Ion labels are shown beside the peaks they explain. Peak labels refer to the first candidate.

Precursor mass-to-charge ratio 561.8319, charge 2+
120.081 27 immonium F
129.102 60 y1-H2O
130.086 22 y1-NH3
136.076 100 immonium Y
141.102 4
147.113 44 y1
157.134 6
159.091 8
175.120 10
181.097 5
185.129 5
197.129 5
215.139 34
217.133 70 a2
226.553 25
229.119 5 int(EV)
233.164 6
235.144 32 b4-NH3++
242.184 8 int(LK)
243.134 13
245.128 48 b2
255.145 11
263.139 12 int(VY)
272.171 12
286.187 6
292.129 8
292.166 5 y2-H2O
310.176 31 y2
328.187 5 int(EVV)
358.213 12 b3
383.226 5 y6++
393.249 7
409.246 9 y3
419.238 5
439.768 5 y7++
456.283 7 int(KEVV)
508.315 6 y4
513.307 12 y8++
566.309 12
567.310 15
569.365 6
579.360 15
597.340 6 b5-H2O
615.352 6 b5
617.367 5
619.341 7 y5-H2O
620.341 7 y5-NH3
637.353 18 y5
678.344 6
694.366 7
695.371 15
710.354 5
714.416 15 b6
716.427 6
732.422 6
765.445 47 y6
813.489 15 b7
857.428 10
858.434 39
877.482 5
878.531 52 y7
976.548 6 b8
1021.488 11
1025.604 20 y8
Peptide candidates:
1. PFLKEVVYK (0.99)
Chemical formula: C56H87N11O13
Theoretical neutral mass: 1121.6485 Da
Error: +0.7 ppm
Matched intensity: 69%
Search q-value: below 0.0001
Protein match: ABC-type dipeptide transport system, periplasmic component (Ferpe_1837, H9UEE5)
Residues whose order the peaks leave open: none

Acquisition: Source organism: Fervidobacterium pennivorans DSM 9078. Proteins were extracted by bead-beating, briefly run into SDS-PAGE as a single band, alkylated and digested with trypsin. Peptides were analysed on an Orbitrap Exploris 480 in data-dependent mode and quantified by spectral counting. Conditions of this sample: strain: DSM 9078; genome: CP003260. Proteins were cut into peptides with trypsin. For these measurements the instrument was Orbitrap Exploris 480.